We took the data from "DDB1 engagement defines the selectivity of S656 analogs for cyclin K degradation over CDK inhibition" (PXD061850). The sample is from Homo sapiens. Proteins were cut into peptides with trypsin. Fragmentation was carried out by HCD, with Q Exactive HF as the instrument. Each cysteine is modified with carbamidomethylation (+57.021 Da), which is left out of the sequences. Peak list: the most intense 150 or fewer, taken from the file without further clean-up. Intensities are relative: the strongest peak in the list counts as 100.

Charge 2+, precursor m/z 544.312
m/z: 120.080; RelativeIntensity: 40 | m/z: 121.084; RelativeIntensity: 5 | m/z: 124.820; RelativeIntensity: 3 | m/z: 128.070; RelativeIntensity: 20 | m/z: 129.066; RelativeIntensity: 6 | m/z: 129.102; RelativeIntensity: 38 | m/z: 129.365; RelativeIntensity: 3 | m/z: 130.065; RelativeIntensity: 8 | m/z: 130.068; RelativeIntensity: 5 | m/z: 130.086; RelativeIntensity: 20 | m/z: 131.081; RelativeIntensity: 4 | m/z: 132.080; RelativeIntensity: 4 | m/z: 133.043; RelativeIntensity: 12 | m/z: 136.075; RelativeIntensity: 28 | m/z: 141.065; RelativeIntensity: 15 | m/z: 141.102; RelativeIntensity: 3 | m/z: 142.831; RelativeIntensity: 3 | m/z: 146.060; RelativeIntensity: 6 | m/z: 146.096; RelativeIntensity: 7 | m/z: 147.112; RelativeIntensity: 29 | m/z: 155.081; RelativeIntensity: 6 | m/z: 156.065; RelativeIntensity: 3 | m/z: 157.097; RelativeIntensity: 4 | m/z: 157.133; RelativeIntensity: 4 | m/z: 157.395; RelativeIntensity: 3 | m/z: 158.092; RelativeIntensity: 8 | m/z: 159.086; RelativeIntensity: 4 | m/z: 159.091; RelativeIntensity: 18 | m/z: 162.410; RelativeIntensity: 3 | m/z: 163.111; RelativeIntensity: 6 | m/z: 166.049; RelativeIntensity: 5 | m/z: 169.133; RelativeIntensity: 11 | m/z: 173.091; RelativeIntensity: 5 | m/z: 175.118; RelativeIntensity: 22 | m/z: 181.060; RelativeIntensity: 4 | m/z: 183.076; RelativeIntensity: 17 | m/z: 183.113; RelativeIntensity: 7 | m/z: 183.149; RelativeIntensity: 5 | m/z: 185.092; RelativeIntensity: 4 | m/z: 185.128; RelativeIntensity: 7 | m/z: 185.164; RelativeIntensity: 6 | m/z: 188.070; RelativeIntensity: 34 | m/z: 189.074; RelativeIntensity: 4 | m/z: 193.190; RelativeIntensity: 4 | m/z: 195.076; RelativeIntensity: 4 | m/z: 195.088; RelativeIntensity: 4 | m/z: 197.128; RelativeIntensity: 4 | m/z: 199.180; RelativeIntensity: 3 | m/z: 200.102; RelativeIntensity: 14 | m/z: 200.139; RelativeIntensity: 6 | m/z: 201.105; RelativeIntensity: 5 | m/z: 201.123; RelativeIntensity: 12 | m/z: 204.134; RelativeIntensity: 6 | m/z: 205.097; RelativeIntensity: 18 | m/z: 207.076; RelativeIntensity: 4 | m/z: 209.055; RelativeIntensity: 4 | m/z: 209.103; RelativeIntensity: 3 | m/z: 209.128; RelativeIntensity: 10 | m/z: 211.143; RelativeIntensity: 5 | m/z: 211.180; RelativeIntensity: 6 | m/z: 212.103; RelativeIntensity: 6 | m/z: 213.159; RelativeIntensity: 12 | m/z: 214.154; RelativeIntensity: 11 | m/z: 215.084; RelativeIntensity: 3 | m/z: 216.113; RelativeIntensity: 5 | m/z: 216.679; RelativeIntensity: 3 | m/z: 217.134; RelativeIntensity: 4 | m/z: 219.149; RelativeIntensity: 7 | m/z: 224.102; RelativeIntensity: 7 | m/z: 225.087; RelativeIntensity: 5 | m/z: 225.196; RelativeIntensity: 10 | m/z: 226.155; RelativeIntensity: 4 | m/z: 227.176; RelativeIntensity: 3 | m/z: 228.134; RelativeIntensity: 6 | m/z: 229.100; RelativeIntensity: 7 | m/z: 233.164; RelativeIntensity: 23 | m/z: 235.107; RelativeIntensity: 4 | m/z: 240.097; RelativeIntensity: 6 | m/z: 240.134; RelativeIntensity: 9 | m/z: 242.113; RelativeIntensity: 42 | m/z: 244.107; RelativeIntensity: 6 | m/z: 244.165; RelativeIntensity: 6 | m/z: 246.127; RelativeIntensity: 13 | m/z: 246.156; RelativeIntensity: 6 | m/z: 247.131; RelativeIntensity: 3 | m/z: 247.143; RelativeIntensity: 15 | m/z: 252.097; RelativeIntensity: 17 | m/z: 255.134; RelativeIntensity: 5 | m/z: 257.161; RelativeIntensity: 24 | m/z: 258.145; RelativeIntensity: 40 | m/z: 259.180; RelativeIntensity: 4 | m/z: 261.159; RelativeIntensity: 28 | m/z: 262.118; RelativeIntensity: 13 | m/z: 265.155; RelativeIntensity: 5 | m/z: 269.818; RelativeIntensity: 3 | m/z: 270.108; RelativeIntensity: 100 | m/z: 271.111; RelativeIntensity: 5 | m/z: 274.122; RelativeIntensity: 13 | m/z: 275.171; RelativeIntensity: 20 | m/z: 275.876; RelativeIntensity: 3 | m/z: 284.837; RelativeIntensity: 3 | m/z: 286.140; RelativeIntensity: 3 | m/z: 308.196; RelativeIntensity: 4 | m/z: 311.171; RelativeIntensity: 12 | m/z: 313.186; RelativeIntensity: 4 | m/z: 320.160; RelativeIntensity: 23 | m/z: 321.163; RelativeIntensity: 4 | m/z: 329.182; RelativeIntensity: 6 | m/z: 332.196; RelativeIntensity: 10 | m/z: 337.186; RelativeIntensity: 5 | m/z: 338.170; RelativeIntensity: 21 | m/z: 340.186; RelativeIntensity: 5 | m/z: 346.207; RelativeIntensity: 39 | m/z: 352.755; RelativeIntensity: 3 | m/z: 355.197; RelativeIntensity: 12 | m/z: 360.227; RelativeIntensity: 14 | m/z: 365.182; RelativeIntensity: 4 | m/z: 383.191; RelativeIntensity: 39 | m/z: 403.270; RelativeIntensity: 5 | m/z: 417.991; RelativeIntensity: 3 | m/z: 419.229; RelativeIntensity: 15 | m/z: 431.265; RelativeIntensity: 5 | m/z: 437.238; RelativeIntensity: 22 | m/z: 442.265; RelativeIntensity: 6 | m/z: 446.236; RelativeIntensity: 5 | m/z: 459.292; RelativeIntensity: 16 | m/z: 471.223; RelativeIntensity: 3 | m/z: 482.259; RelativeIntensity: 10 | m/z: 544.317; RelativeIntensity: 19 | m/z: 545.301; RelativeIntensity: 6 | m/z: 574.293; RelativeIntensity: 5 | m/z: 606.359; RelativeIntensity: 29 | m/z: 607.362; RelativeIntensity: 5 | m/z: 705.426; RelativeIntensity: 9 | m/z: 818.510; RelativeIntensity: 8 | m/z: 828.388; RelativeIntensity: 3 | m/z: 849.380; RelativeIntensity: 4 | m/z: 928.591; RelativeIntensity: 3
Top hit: [Delta:H(2)C(2)]-ENLVFLAQK (prob. 90%)
Mods: an acetaldehyde adduct on the N-terminus; Share of listed intensity explained: 42%; Bonds covered: 8 of 8; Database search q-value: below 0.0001
Identified fragments:
mz,ion
120.080,imm. F
121.084,imm. F M+1
128.070,a1
129.102,y1-H2O
130.086,y1-NH3
147.112,y1
156.065,b1
242.113,a2
252.097,b2-H2O
257.161,y2-H2O
258.145,y2-NH3
270.108,b2
271.111,b2 M+1
275.171,y2
313.186,LAQ internal
329.182,y3-NH3
332.196,FLA internal
346.207,y3
355.197,a3
360.227,LVF internal
365.182,b3-H2O
383.191,b3
431.265,VFLA internal
442.265,y4-NH3
459.292,y4
482.259,b4
606.359,y5
607.362,y5 M+1
705.426,y6
818.510,y7